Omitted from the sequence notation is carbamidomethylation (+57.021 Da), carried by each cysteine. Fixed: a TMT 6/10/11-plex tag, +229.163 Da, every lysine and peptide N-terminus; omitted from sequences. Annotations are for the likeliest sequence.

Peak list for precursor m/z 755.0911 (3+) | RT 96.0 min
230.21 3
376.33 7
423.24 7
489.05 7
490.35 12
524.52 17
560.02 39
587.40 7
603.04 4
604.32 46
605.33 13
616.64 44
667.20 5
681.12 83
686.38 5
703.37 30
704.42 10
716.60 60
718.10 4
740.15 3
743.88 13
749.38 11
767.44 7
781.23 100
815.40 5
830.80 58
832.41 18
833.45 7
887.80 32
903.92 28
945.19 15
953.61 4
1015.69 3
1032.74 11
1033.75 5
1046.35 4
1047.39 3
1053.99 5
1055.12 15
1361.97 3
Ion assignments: 376.33 y1 +K; 490.35 y2 +N; 604.32 y3 +N; 703.37 y4 +V; 832.41 y5 +E; 1032.74 y7 +EA; 423.24 b3++ +EKE; 489.05 b4++ +M; 524.52 b5++ +A; 560.02 b6++ +A; 616.64 b7++ +L; 681.12 b8++ +E; 781.23 b10++ +AE; 830.80 b11++ +V; 887.80 b12++ +N; 587.40 y3-NH3; 686.38 y4-NH3; 815.40 y5-NH3; 1015.69 y7-NH3; 716.60 b2 or b9++; 749.38 precursor-H2O+++; 605.33 y3 iso1; 704.42 y4 iso1; 833.45 y5 iso1; 1033.75 y7 iso1
Peptide matches:
1. EKEMAALEAEVNNK (99%)
Modified residues: only the fixed ones
Calculated mass: 2262.2498 Da
Explained intensity: 85%
Bonds covered: 11 of 13
Precursor neutral mass: 2262.251 Da
Order not shown by the fragments: E1-E3

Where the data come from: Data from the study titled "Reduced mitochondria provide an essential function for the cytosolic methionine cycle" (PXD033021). Organism of origin: Paratrimastix pyriformis. The sample was digested using trypsin. Spectra were acquired by CID fragmentation; the instrument was Orbitrap Fusion. Fragment masses are of low resolution, good to about 0.5 m/z.